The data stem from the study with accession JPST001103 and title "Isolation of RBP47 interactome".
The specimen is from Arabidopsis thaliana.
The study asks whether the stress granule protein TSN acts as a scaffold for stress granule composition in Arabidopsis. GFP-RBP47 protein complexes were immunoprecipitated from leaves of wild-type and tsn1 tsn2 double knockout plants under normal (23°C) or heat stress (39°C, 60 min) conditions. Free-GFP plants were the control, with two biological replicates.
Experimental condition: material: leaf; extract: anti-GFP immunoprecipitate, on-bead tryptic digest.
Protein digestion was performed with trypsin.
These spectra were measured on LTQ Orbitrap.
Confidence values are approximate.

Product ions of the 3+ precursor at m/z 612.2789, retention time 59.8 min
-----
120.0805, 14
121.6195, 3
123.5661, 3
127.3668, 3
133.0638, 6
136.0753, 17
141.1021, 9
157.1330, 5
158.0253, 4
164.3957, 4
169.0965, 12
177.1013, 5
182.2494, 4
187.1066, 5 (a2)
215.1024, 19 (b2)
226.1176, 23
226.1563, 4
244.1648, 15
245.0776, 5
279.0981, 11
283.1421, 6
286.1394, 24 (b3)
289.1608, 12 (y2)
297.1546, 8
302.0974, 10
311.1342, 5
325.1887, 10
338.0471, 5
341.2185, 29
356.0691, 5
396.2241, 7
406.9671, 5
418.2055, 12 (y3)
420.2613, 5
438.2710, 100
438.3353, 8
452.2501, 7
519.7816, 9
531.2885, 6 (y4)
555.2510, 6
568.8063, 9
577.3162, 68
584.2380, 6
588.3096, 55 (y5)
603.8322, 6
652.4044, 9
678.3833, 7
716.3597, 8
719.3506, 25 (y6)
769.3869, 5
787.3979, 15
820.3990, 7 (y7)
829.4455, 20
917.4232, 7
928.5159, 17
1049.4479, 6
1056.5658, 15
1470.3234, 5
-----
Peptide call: VDALGDSQDNTMGLENR 99%
Theoretical neutral mass: 1833.8163 Da; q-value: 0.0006; Source protein: Probable nucleolar protein 5-2 (NOP5-2, Q9MAB3); Position in protein: 371-387; Protein's organism: Arabidopsis thaliana; Precursor neutral mass: 1833.815 Da; Residues whose order the peaks leave open: V1-D2, L4-N10, N16-R17